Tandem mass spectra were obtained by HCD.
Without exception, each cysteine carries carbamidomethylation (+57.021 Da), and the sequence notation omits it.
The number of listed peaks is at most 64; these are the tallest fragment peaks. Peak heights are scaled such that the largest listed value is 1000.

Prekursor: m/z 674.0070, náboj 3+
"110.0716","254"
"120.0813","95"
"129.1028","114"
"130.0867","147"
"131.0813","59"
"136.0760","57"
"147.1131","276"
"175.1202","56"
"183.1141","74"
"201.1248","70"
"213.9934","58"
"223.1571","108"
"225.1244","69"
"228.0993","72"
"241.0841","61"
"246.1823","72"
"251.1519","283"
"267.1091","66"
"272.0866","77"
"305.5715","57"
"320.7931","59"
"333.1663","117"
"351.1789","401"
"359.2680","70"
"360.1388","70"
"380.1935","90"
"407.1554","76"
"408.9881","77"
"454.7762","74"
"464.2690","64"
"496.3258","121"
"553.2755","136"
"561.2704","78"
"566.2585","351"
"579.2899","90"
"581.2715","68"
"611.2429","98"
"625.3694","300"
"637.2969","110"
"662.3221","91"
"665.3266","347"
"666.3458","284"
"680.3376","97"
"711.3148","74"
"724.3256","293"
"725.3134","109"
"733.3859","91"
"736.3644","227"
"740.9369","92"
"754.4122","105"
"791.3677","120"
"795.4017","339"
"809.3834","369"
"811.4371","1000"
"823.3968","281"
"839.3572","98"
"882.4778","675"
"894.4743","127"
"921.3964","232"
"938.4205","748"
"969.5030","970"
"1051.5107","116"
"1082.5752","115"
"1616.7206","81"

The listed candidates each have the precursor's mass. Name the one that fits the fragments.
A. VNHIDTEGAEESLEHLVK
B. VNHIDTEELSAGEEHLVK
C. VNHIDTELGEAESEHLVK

B fits best. b and y ion matches: 10 for A, 16 for B and 10 for C.

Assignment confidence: 0.99
Assigned peaks:
mz,ion
811.44,y7
969.50,y9
938.42,b8
882.48,y8
351.18,b3
809.38,b7
625.37,y5
251.15,int HI
147.11,y1
110.07,immonium H
921.40,b8-NH3
130.09,y1-NH3
496.33,y4
791.37,b7-H2O
333.17,b3-H2O
1051.51,b9
129.10,y1-H2O
223.16,int HI-CO
754.41,y6
680.34,b6
662.32,b6-H2O
380.19,int EHL
579.29,b5
183.11,int LS-H2O
246.18,y2
201.12,int LS
360.14,int TEE
359.27,y3
267.11,int EH
464.27,b4